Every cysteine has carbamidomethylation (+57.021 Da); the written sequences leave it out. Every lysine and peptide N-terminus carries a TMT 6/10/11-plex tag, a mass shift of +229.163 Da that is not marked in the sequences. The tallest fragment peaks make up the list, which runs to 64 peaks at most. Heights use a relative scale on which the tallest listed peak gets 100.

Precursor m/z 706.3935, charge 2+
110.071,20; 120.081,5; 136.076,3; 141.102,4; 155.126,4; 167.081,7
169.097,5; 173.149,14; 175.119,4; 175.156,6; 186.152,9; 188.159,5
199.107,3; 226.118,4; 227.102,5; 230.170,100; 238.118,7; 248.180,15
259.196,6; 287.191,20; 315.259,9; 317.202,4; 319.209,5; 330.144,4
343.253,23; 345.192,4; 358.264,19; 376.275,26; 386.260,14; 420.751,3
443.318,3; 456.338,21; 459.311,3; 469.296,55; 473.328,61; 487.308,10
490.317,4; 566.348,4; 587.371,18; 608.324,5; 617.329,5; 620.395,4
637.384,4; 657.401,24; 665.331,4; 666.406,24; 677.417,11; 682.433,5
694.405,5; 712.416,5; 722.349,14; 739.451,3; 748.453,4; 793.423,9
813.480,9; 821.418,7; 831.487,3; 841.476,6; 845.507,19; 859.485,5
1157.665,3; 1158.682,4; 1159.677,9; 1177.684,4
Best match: GVT(ph)PAGFPK
Chance of being right: 0.99
PTMs: phosphorylation on T3; Calculated mass: 1410.7678 Da; Mass error: +3.3 ppm; Cleavages seen: 8 of 8; From protein: Palladin (PALLD, Q8WX93); Observed mass: 1410.772 Da; Order taken from the database: none
Marked peaks:
| m/z | ion |
|---|---|
| 376.275 | y1 |
| 473.328 | y2 |
| 620.395 | y3 |
| 677.417 | y4 |
| 748.453 | y5 |
| 845.507 | y6 |
| 287.191 | b1 |
| 386.260 | b2 |
| 469.296 | b3-H3PO4 |
| 566.348 | b4-H3PO4 |
| 637.384 | b5-H3PO4 |
| 694.405 | b6-H3PO4 |
| 841.476 | b7-H3PO4 |
| 259.196 | a1 |
| 358.264 | a2 |
| 657.401 | precursor-H3PO4 2+ |
| 226.118 | internal PAG |
| 120.081 | immonium F |
| 230.170 | tag ion |

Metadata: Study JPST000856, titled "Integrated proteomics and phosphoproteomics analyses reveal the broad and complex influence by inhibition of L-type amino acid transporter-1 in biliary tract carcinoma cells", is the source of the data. Taxonomy: Homo sapiens. Experimental condition: strain: HuCCT1; material: biliary tract cancer cells; extract: IMAC phosphopeptide enrichment. Proteins were proteolysed with trypsin. The instrument in this experiment was Q Exactive.